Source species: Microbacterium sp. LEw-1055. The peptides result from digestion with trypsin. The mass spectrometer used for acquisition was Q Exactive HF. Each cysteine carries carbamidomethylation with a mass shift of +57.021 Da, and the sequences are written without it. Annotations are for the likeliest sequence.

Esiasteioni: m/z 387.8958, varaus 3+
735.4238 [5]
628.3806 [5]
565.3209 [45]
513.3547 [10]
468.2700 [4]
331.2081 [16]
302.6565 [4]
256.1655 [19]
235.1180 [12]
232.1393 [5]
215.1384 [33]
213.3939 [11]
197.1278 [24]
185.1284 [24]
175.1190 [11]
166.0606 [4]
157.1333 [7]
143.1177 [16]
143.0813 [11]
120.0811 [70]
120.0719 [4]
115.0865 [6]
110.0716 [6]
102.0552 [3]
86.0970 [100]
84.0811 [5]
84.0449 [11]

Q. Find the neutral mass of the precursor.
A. 1160.666 Da = 3 × (m/z − 1.00728).

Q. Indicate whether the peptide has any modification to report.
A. Modifications to report: none.

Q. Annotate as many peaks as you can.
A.
  175.1190 y1
  232.1393 y2
  331.2081 y3
  468.2700 y4
  565.3209 y5
  735.4238 y7
  102.0552 a1
  215.1384 a2
  115.0865 int. AA-CO
  143.0813 int. AA
  157.1333 int. LA-CO
  185.1284 int. LA
  197.1278 int. VP
  235.1180 int. PH
  256.1655 int. LAA
  84.0449 immonium E-H2O
  86.0970 immonium L/I
  110.0716 immonium H

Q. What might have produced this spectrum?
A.
1) ELLAAVPHVGR | confident, 99%

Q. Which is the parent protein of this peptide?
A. ABC transporter ATP-binding protein (MTE01_19290, A0A4Y3QL68, Microbacterium testaceum), residues 261 to 271.

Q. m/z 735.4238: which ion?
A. The ion at m/z 735.4238 is y7, corresponding to the last 7 residues (AVPHVGR), charge 1+.

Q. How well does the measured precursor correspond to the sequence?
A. The theoretical value, m/z 387.8961, yields a relative error of -0.9 ppm.